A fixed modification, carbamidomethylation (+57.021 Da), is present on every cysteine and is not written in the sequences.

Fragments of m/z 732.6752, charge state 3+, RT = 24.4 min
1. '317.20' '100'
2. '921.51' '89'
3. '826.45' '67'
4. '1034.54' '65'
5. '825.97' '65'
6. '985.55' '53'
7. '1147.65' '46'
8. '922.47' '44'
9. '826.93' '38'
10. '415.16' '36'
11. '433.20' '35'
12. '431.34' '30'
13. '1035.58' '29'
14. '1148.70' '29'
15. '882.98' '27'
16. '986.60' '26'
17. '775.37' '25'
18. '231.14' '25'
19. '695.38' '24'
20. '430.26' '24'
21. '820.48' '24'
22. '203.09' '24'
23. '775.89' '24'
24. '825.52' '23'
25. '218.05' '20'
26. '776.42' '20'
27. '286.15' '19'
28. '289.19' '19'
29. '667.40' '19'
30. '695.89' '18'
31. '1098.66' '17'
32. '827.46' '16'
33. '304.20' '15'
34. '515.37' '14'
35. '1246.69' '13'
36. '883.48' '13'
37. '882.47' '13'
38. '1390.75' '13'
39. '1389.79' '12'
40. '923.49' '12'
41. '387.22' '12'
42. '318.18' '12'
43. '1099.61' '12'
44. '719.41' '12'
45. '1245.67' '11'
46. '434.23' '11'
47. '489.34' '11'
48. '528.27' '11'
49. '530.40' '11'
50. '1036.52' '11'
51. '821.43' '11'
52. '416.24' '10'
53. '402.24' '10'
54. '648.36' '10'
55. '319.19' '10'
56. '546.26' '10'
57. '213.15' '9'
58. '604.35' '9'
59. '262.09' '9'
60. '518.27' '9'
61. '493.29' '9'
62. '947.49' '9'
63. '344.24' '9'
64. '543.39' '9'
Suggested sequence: SDTEITCGSFICGTHVGQVK
Assignment confidence: almost certain, 99%
Alternative assignments: none
PTMs: only the fixed ones; Calculated monoisotopic mass: 2194.9987 Da; Bonds covered: 13 of 19; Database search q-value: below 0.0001; Source protein: LTD domain-containing protein (Nmar_0616, A9A383); Protein's organism: Nitrosopumilus maritimus; Order taken from the database: S1-D2, G8-S9, G13-T14, G17-K20
Labelled peaks: b2+ (203.09) | b3-H2O+ (286.15) | b3+ (304.20) | b4-H2O+ (415.16) | b4-H2O+ iso1 (416.24) | y4+ (431.34) | b4+ (433.20) | b4+ iso1 (434.23) | y9++ (493.29) | a5+ (518.27) | b5-H2O+ (528.27) | y5+ (530.40) | b5+ (546.26) | y6+ (667.40) | y13++ (695.38) | y14++ (775.37) | y8+ (825.52) | y15++ (825.97) | y16++ (882.47) | b16++ (883.48) | y9+ (985.55) | y9+ iso1 (986.60) | y10+ (1098.66) | y10+ iso1 (1099.61) | y11+ (1245.67) | y13+ (1389.79) | y13+ iso1 (1390.75)

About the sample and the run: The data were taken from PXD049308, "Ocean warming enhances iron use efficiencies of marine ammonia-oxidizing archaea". The sample was prepared from Nitrosopumilus maritimus SCM1. Experimental condition: strain: SCM1; material: whole cells; medium: trace metal clean medium with 1 mM ammonia. Peptides were produced with trypsin as the protease. MS/MS acquired on Orbitrap Fusion. Fragment m/z values are accurate only to about 0.5.